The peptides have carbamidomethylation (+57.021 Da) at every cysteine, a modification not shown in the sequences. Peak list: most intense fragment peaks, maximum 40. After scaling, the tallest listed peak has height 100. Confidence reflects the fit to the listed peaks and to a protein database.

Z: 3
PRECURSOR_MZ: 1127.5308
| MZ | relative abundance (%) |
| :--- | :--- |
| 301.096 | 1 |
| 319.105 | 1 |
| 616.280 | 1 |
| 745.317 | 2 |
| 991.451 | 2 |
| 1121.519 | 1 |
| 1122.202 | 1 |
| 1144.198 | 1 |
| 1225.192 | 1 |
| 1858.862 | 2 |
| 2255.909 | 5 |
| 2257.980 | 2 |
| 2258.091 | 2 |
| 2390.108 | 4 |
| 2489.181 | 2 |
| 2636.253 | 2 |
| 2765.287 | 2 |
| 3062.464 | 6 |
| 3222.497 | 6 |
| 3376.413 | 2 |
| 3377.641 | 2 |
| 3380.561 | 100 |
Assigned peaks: b3-H2O (301.096) | b3 (319.105) | b6 (616.280) | b7 (745.317) | b9 (991.451) | prec-H2O^3 (1121.519) | y17 (1858.862) | y22 (2390.108) | y23 (2489.181) | y24 (2636.253) | y25 (2765.287) | y28 (3062.464) | y29 (3222.497) | prec (3380.561)
Ranking:
1. ASCPSLEFVGLM[Oxidation]TIGSFGHDLSQGPNPDFQR	60%
2. another sequence or form	40%
Neutral mass: 3379.571 Da

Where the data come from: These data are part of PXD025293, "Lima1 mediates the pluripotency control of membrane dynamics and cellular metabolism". The sample was prepared from Mus musculus. The study examines the role of Lima1 in mouse embryos and pluripotent stem cells, including its control by the naive pluripotency circuit and its function in membrane blebbing and mitochondrial energetics. This proteomics dataset identifies potential Lima1 interactors by proximity-dependent biotinylation followed by enrichment of biotinylated peptides. Sample conditions: treatment: proximity-dependent biotinylation of Lima1 interactors; extract: anti-biotin antibody enrichment of biotinylated peptides. The enzyme used for digestion was trypsin. Measured on timsTOF Pro. Fragment m/z values are singly charged equivalents where a charge could be assigned, and as recorded otherwise.